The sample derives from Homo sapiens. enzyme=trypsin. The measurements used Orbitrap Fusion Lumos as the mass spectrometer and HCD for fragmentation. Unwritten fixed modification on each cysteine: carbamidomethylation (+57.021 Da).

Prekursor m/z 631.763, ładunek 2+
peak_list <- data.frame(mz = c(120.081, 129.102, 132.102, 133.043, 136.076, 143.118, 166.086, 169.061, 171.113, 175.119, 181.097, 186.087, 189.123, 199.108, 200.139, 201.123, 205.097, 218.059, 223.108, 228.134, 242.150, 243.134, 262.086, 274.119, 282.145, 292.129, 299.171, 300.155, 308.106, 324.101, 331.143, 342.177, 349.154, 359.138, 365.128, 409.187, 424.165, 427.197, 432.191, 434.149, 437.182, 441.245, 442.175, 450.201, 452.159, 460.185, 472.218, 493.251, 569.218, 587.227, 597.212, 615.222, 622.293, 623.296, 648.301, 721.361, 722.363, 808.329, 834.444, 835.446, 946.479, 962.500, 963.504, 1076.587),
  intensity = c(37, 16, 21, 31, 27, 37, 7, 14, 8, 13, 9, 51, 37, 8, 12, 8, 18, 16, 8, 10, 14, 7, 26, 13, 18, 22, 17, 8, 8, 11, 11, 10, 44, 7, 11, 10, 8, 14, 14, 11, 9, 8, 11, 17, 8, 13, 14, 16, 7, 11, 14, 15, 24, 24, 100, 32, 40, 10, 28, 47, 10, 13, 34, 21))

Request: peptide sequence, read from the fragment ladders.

At charge 2+, a precursor m/z of 631.763 gives a neutral mass of 1261.511 Da.

For the y series, read from the C-terminus and start from water plus a proton (19.018):
y1 132.102: +113.084 = L/I
y2 189.123: +57.021 = G
y3 349.154: +160.031 = C(+57.02)
y4 450.201: +101.047 = T
y6 648.301: +198.100 = possibly P + T
y7 808.329: +160.028 = C(+57.02)
Delta (MH+ - last y): 454.19 = a stretch of undetermined residues

Here is the b series, read from the N-terminus and starting from a proton (1.007):
b2 205.097: +204.090 = possibly F + G
b3 292.129: +87.032 = S
b5 615.222: +323.093 = possibly C(+57.02) + Y

Given the precursor mass, the b ion at 292.129 and the y ion at 808.329 break bonds that are 163.07 apart: Y

Together the steps give (204.090 Da)SYC(198.100 Da)TCGL, with each open stretch written as its mass. L is written for L/I.

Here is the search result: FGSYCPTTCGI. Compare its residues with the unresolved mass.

- FG: calculated 204.090, observed 204.090
- PT: calculated 198.100, observed 198.100
The whole peptide comes to 1261.511 Da, against 1261.511 measured.

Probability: 99%
Annotation: 120.081 is imm(F), 132.102 is y1, 133.043 is imm(C(cam)), 136.076 is imm(Y), 171.113 is y2-H2O, 189.123 is y2, 205.097 is b2, 274.119 is b3-H2O, 282.145 is internal PTT-H2O, 292.129 is b3, 300.155 is internal PTT, 331.143 is y3-H2O, 349.154 is y3, 359.138 is internal CPT, 432.191 is y4-H2O, 437.182 is b4-H2O, 450.201 is y4, 460.185 is internal CPTT, 587.227 is a5, 597.212 is b5-H2O, 615.222 is b5, 648.301 is y6, 808.329 is y7